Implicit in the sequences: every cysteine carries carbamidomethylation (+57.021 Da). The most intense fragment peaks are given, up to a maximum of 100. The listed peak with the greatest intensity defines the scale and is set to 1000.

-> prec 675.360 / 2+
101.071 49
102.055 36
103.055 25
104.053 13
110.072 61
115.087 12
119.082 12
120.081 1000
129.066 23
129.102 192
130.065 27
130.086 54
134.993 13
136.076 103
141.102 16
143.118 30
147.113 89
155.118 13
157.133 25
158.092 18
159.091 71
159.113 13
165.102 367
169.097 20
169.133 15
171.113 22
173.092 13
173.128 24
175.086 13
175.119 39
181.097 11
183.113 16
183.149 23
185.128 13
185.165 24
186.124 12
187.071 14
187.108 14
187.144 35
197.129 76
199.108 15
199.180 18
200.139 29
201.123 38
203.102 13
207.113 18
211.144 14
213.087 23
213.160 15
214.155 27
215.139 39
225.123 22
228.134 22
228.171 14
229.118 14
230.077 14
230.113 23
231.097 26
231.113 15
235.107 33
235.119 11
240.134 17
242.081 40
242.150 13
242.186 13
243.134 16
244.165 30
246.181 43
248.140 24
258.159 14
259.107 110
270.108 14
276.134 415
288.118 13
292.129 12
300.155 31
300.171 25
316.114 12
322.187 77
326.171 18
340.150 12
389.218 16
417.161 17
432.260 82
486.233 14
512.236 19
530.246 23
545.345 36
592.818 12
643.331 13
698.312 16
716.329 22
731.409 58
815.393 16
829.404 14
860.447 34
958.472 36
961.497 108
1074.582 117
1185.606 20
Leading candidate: FQITEGELWVK
Probability: 99%
Modified residues: none; Theoretical neutral mass: 1348.7027 Da; Backbone bonds with an ion: 8 of 10; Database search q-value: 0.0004; Protein: 5-methylthioadenosine/S-adenosylhomocysteine deaminase (mtaD, C7G837); Species: Roseburia intestinalis; Order not shown by the fragments: F1-Q2, G6-E7
Interpreted peaks:
ion	m/z
y1	147.113
y2	246.181
y3	432.260
y4	545.345
y6	731.409
y7	860.447
y8	961.497
y9	1074.582
b2	276.134
b3	389.218
y1-18	129.102
y1-17	130.086
y2-18	228.171
y10-18^2+	592.818
b2-17	259.107
a2	248.140
int(EG)	187.071
int(IT-28)	187.144
int(IT-18)	197.129
int(TE-28)	203.102
int(TE-18)	213.087
int(QI-28)	214.155
int(IT)	215.139
int(EL-18)	225.123
int(TE)	231.097
int(QI)	242.150
int(EL)	243.134
int(TEG-18)	270.108
int(TEG)	288.118
int(GEL)	300.155
int(LW)	300.171
int(EGE)	316.114
int(TEGE)	417.161
int(GELW)	486.233
Imm-Q	101.071
Imm-E	102.055
Imm-F	120.081
Imm-W	159.091

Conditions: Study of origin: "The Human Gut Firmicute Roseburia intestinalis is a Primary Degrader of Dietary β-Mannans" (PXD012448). Taxon: Roseburia intestinalis L1-82. The sample: strain: L1-82; genome: PRJNA30005; medium: YCFA with 0.5% acetylated galactoglucomannan; time: mid-exponential phase. The sample was digested using trypsin. Fragmentation by HCD; spectra measured on Q Exactive.